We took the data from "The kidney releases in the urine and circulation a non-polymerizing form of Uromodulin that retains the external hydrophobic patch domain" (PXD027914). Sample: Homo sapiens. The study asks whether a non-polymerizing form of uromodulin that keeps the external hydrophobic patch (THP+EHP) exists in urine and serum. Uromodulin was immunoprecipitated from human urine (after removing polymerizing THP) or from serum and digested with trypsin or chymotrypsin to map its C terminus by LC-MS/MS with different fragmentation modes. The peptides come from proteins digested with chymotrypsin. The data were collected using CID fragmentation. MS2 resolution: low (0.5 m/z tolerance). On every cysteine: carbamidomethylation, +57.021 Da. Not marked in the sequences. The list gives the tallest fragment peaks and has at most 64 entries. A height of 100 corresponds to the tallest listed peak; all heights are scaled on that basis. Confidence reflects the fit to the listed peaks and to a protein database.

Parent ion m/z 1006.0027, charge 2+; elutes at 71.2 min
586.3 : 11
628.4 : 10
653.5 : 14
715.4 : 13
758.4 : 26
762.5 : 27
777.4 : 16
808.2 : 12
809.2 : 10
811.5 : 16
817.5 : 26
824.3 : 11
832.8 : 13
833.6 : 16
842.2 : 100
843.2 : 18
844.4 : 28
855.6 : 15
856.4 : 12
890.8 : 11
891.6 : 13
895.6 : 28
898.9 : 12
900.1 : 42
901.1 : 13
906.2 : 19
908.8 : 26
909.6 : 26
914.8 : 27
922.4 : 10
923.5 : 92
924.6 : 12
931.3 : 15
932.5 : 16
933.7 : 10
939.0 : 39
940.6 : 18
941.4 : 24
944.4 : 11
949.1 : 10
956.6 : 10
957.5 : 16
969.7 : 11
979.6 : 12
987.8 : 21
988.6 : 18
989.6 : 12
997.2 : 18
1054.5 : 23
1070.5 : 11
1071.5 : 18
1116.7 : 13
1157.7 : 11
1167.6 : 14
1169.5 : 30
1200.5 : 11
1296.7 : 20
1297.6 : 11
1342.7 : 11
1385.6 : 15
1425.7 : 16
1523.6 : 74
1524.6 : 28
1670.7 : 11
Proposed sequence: IVKNENLENLEEKEYF
Probability: 0.99
Modified residues: none | Chemical formula: C90H139N21O31 | Error: -1.9 ppm | Explained intensity: 36% | Backbone bonds with an ion: 9 of 15 | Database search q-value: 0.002 | Organism: Homo sapiens | Observed mass: 2009.991 Da
Interpreted peaks:
586.3 : 11 y4
628.4 : 10 unknown
653.5 : 14 unknown
715.4 : 13 y5
758.4 : 26 unknown
762.5 : 27 unknown
777.4 : 16 unknown
808.2 : 12 unknown
809.2 : 10 unknown
811.5 : 16 b7
817.5 : 26 unknown
824.3 : 11 unknown
832.8 : 13 unknown
833.6 : 16 unknown
842.2 : 100 b14(2+)
843.2 : 18 unknown
844.4 : 28 y6
855.6 : 15 unknown
856.4 : 12 unknown
890.8 : 11 unknown
891.6 : 13 unknown
895.6 : 28 unknown
898.9 : 12 unknown
900.1 : 42 y14(2+)
901.1 : 13 unknown
906.2 : 19 unknown
908.8 : 26 unknown
909.6 : 26 unknown
914.8 : 27 unknown
922.4 : 10 b8-H2O
923.5 : 92 b15(2+) or b8-NH3
924.6 : 12 unknown
931.3 : 15 unknown
932.5 : 16 unknown
933.7 : 10 unknown
939.0 : 39 unknown
940.6 : 18 unknown
941.4 : 24 unknown
944.4 : 11 unknown
949.1 : 10 unknown
956.6 : 10 unknown
957.5 : 16 y7
969.7 : 11 unknown
979.6 : 12 unknown
987.8 : 21 unknown
988.6 : 18 unknown
989.6 : 12 unknown
997.2 : 18 precursor-H2O(2+)
1054.5 : 23 b9 or y8-NH3
1070.5 : 11 unknown
1071.5 : 18 y8
1116.7 : 13 unknown
1157.7 : 11 unknown
1167.6 : 14 b10
1169.5 : 30 unknown
1200.5 : 11 y9
1296.7 : 20 b11
1297.6 : 11 b11+i
1342.7 : 11 unknown
1385.6 : 15 unknown
1425.7 : 16 b12
1523.6 : 74 unknown
1524.6 : 28 unknown
1670.7 : 11 y13